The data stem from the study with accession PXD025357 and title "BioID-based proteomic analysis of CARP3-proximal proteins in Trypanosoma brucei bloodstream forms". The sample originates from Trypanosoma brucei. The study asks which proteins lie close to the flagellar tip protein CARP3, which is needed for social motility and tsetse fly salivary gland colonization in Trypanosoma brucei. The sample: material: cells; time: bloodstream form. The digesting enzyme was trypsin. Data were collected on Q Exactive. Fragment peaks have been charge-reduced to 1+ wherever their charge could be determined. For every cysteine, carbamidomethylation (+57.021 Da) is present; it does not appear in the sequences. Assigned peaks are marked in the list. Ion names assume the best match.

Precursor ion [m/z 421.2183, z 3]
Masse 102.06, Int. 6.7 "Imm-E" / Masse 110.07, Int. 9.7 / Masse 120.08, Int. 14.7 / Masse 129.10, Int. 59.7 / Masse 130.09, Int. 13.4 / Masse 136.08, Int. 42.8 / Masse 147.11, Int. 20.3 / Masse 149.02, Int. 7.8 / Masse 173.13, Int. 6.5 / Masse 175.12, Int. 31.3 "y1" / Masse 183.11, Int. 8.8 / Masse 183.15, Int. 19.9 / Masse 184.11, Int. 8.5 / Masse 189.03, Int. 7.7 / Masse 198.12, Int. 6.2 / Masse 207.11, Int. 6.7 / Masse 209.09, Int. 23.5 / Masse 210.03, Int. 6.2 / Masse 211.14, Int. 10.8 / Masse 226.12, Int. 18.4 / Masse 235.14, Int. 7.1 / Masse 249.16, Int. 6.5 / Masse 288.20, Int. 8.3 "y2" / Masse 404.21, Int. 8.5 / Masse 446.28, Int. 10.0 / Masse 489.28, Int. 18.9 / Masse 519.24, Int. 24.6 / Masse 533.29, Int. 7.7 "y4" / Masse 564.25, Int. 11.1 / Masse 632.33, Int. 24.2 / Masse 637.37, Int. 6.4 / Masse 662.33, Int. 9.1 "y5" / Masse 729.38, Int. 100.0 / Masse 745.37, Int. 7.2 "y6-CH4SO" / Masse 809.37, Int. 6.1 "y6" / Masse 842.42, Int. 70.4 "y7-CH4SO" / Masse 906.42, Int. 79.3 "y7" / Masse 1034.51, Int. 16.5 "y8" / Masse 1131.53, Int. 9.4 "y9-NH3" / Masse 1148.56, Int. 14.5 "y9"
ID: LNKPM(ox)ENMLR, almost certain
Mods: oxidation on M5; Elemental formula: C52H92N16O16S2; Calculated mass: 1260.6319 Da; Explained intensity: 34%; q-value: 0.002; Order taken from the database: N7-M8